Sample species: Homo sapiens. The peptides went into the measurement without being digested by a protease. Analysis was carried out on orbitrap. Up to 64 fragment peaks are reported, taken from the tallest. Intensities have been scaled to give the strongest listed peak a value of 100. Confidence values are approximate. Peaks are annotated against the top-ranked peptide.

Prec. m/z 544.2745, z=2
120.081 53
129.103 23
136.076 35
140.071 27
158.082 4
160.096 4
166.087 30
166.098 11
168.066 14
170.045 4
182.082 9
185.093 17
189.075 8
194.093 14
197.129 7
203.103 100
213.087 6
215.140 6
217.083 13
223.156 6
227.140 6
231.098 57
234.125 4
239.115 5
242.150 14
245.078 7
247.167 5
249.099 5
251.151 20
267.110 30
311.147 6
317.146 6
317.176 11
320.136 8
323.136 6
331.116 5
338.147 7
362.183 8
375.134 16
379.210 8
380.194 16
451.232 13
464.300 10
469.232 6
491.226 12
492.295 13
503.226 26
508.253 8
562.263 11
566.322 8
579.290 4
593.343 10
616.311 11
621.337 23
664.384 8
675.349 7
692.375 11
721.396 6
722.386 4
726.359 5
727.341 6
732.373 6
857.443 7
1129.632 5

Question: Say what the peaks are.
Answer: 120.081 is imm(F), 166.087 is y1, 203.103 is a2, 213.087 is b2-H2O, 231.098 is b2, 320.136 is int. HEA-H2O, 338.147 is int. HEA, 362.183 is int. LHE-H2O, 379.210 is int. QLH, 380.194 is int. LHE, 451.232 is int. LHEA, 492.295 is int. LQLH, 503.226 is y4, 508.253 is int. QLHE, 616.311 is y5, 722.386 is b6, 726.359 is y6-H2O, 727.341 is y6-NH3

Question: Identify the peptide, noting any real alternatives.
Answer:
#1 TELQLHEAF 99%